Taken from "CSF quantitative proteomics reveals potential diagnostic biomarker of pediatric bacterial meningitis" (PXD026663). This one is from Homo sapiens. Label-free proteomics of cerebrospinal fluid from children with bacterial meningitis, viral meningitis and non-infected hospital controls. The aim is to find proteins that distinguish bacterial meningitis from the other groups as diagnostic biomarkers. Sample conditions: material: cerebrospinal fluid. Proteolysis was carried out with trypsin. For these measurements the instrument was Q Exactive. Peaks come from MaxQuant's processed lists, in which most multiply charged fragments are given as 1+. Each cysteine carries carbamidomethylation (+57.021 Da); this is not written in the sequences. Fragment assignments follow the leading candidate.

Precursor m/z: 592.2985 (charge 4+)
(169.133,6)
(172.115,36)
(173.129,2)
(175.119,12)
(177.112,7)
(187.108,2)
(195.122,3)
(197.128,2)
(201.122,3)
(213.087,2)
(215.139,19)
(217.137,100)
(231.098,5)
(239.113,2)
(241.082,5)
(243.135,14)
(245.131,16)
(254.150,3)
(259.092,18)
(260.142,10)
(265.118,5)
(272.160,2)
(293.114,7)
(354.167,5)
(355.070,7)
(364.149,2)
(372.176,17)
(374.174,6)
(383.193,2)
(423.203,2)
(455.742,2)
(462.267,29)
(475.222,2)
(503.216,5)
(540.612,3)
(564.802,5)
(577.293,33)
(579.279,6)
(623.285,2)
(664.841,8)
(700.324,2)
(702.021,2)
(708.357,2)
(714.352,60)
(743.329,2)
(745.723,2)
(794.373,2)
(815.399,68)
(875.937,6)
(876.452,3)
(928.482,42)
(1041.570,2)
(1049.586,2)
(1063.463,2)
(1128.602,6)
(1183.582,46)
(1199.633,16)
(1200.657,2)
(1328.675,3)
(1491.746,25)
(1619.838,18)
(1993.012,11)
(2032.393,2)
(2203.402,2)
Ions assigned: 175.119 is y1, 462.267 is y4, 577.293 is y5, 714.352 is y6, 815.399 is y7, 928.482 is y8, 1041.570 is y9, 1128.602 is y10, 564.802 is y10²⁺, 1199.633 is y11, 1328.675 is y12, 664.841 is y12²⁺, 1491.746 is y13, 1619.838 is y14, 540.612 is y14³⁺, 875.937 is y15²⁺, 1993.012 is y17, 245.131 is b2, 374.174 is b3, 503.216 is b4, 455.742 is y8-H2O²⁺, 217.137 is a2, 475.222 is a4, 1183.582 is precursor²⁺, 173.129 is int SI-CO, 197.128 is int LT-H2O, 201.122 is int SI, 215.139 is int LT, 231.098 is int EE-CO, 239.113 is int TH, 241.082 is int EE-H2O, 243.135 is int LE, 254.150 is int ASI-H2O, 259.092 is int EE, 260.142 is int MK, 265.118 is int YE-CO, 272.160 is int ASI, 293.114 is int YE, 354.167 is int LEE-H2O, 364.149 is int YEA, 372.176 is int LEE, 423.203 is int MKY
Shortlist:
#1 MLEEIMKYEASILTHDSSIR (99%)
Modifications: none
Intensity explained: 87%
Cleavages seen: 16 of 19
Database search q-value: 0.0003
Protein match: Fibrinogen gamma chain (FGG, P02679)
Protein's organism: Homo sapiens
Order not fixed by the main ion series: M1-L2, S17-I19